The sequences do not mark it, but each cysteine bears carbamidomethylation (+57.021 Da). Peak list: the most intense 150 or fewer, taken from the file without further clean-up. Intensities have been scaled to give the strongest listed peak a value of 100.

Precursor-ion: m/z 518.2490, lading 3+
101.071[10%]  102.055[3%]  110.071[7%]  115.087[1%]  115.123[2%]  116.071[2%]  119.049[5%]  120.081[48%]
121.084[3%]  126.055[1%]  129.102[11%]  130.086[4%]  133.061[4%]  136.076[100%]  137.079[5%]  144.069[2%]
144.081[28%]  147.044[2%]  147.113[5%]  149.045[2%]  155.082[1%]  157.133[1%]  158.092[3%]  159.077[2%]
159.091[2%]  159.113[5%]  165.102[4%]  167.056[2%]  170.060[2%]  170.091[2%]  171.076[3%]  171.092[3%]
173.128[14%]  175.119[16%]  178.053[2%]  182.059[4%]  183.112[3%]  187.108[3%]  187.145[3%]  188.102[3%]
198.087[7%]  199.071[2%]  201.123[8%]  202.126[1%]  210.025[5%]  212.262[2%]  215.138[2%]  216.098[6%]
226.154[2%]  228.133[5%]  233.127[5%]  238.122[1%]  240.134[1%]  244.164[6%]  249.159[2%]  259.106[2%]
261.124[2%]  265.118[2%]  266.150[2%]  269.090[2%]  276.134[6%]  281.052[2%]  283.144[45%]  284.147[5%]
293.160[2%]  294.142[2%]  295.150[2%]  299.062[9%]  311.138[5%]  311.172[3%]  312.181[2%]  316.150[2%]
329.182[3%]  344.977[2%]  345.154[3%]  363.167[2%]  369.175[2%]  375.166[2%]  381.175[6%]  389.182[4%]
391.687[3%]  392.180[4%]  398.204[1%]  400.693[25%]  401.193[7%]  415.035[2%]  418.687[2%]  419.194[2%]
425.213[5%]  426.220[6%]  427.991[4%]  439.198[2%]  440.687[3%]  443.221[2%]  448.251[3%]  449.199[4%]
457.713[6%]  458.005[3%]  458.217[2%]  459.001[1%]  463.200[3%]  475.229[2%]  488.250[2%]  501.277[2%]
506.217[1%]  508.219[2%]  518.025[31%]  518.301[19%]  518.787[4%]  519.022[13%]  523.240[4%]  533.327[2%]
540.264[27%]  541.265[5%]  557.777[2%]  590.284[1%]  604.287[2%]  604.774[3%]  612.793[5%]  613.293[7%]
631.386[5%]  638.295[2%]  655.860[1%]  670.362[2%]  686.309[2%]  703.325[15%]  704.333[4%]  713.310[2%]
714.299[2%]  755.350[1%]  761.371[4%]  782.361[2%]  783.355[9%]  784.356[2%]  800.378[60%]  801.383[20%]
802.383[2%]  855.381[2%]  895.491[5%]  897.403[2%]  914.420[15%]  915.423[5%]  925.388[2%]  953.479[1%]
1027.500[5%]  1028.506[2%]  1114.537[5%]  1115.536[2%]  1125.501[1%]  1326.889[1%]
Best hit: YFQSLNPYNNHR
Confidence: confident, 99%
Modified residues: none | Chemical formula: C70H97N21O20 | Precursor mass error: +2.1 ppm | Explained intensity: 64% | Neutral mass: 1551.725 Da
Fragment assignments: immonium Y (136.076); y6 (800.378); immonium F (120.081); a2 (283.144); y4 (540.264); y6^2+ (400.693); y6 13C (801.383); y1 (175.119); y7 (914.420); y5 (703.325); int(SL-CO) (173.128); immonium Q (101.071); y6-NH3 (783.355); int(SL) (201.123); immonium H (110.071); y10-NH3^2+ (613.293); y6^2+ 13C (401.193); int(QS-H2O) (198.087); int(FQ) (276.134); int(QS) (216.098); y3 (426.220); y7^2+ (457.713); immonium Y 13C (137.079); y10-H2O^2+ (612.793); y4 13C (541.265); b2 (311.138); int(LN) (228.133); int(PY-CO) (233.127); y7 13C (915.423); y8 (1027.500); a2 13C (284.147); y9 (1114.537); y6-NH3^2+ (392.180); y5 13C (704.333); y7-NH3^2+ (449.199); y4-NH3 (523.240); int(QSL) (329.182); int(QSL-H2O) (311.172); int(QS-CO) (188.102); int(FQS-H2O) (345.154); int(SL-H2O) (183.112); immonium F 13C (121.084); y1-NH3 (158.092); y7-NH3 (897.403); y9 13C (1115.536); int(FQS) (363.167); y6-NH3 13C (784.356); y2 (312.181); int(PY) (261.124); y8 13C (1028.506); int(NPY) (375.166); b4-H2O (508.219); y6 13C2 (802.383); y7^2+ 13C (458.217); int(LNPY) (488.250); int(QSLN) (443.221); b3 (439.198); y9^2+ (557.777); y2-NH3 (295.150); int(SL) 13C (202.126)

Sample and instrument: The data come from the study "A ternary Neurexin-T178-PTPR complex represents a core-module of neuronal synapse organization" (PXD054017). Species in the dataset: Mus musculus and Rattus norvegicus. Proteolytic enzyme: trypsin.